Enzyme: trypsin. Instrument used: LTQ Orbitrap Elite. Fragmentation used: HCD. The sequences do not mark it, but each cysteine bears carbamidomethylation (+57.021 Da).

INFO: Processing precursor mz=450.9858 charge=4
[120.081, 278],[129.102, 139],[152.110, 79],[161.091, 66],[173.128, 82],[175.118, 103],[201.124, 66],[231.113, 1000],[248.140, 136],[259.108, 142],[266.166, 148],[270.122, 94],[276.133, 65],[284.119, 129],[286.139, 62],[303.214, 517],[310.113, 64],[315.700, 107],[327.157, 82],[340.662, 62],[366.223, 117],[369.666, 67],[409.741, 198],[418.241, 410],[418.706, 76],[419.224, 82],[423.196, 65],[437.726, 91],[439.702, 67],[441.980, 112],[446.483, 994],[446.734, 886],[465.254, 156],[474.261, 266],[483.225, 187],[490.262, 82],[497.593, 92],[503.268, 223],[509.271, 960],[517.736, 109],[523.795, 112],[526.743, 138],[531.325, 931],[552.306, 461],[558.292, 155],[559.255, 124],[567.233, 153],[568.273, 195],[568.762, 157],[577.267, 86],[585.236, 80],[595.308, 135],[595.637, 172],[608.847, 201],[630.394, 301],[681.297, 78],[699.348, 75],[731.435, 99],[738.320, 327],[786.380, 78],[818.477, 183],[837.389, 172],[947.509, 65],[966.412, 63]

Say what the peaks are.
175.118	y1
303.214	y2
152.110	y2^2
418.241	y3
531.325	y4
266.166	y4^2
630.394	y5
315.700	y5^2
731.435	y6
366.223	y6^2
818.477	y7
409.741	y7^2
947.509	y8
474.261	y8^2
523.795	y9^2
552.306	y10^2
608.847	y11^2
490.262	y13^3
509.271	y14^3
558.292	y15^3
276.133	b2
585.236	b5
465.254	y8-18^2
259.108	b2-17
567.233	b5-18
284.119	b5-18^2
681.297	b6-17
340.662	b6-18^2
738.320	b7-17
369.666	b7-17^2
837.389	b8-17
418.706	b8-18^2
483.225	b9-18^2
526.743	b10-18^2
577.267	b11-18^2
248.140	a2
446.483	precursor-18^4
446.734	precursor-17^4
173.128	internal-TV-28
201.124	internal-TV
286.139	internal-GVE
310.113	internal-GDH
423.196	internal-GDHL
120.081	F immonium

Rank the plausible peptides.
QFGDHLGVESTVLDKR (almost certain, 99%)